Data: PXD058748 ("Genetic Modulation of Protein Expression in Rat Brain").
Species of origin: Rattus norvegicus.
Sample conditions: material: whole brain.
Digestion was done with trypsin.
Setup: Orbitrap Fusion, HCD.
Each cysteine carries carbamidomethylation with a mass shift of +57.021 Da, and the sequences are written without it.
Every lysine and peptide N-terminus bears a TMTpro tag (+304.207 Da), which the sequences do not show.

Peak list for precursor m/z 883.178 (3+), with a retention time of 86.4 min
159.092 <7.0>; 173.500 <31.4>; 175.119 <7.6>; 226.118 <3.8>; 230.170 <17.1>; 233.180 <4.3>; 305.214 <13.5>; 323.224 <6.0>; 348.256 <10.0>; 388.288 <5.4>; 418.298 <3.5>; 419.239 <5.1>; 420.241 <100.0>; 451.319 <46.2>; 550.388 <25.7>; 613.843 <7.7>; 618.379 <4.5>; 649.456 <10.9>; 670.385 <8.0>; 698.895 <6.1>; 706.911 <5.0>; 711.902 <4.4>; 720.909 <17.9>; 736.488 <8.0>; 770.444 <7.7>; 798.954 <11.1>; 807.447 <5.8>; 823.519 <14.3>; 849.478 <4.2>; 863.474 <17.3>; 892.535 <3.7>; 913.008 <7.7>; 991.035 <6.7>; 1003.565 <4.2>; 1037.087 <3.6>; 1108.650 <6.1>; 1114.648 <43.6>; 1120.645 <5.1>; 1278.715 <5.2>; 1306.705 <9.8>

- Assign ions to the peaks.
  y(1) +K = 451.319; y(2) +V = 550.388; y(3) +V = 649.456; y(4) +S = 736.488; y(5) +S = 823.519; y(8) +GEV = 1108.650; y(18)^2 = 1114.648; b(1) +D = 420.241; b(4) +PRP = 770.444; b(8)^2 = 613.843; b(9)^2 +L = 670.385; b(10)^2 +T = 720.909; b(12)^2 +VG = 798.954; b(13)^2 +E = 863.474; b(14)^2 +V = 913.008; b(10)-H2O^2 = 711.902; b(16)-H2O^2 = 991.035; PQ internal = 226.118; whole tag = 305.214

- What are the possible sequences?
  * DPRPQSLQLTVGEVSSVVK | 0.99

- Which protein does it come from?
  C2 calcium-dependent domain containing 2 (C2cd2, A6IQH6), residues 97 to 115; the same sequence is also encoded elsewhere (other genes: 1).

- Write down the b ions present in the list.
  b1, b4, b8, b9, b10, b12, b13 and b14.

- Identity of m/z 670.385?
  m/z 670.385 is assigned as b(9)^2, that is, the first 9 residues (DPRPQSLQL), charge 2+.

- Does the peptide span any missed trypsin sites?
  There are none.